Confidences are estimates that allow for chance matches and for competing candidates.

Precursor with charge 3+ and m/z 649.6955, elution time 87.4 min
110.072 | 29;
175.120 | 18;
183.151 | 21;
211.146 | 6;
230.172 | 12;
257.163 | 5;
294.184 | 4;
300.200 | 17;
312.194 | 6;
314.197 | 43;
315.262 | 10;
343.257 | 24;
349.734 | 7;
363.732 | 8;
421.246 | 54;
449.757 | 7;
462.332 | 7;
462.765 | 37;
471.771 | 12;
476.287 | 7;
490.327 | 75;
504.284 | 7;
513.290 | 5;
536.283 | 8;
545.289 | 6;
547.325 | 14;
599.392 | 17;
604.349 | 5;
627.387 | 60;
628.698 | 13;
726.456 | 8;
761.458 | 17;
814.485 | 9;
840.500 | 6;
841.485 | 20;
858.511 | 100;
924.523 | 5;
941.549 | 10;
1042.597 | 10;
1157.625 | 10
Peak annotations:
175.120 y1
476.287 y4
547.325 y5
761.458 y7
858.511 y8
343.257 b1
490.327 b2
627.387 b3
314.197 b3^2
726.456 b4
363.732 b4^2
841.485 b5
421.246 b5^2
471.771 b6^2
545.289 b7^2
257.163 y2-NH3
840.500 y8-H2O
941.549 y9-CH4SO
1042.597 y10-CH4SO
1157.625 y11-CH4SO
924.523 b6-H2O
462.765 b6-H2O^2
536.283 b7-H2O^2
315.262 a1
462.332 a2
599.392 a3
183.151 internal PI-CO
211.146 internal PI
294.184 internal PIT-H2O
312.194 internal PIT
110.072 imm. H
230.172 tag ion
Proposed sequence: [TMT6plex]-IFHVDTM[Oxidation]PITATTVR
Confidence: 99%
Close rivals: none
Modifications: a TMT 6/10/11-plex tag on the N-terminus and oxidation on M7
Elemental formula: C84[13C]4H144N21[15N]O25S
Share of listed intensity explained: 90%
Bonds covered: 11 of 14
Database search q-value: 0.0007
Source protein: Aspartate-semialdehyde dehydrogenase (asd, B8FQZ0)
Organism: Desulfitobacterium hafniense
Order not fixed by the main ion series: I9-T10, T12-V14

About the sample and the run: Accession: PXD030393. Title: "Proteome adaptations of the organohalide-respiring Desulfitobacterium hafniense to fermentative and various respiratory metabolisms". The biological material was derived from Desulfitobacterium hafniense DCB-2. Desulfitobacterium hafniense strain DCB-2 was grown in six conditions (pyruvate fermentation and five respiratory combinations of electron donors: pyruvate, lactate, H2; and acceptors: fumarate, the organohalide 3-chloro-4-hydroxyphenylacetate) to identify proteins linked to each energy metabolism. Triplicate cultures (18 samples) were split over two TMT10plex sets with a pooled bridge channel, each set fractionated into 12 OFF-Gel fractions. Conditions of this sample: strain: DCB-2; material: cells; extract: OFF-Gel peptide fraction; fraction: 10. The digest was prepared with trypsin. The peptide ions were fragmented by HCD; the mass spectrometer was Orbitrap Fusion Lumos.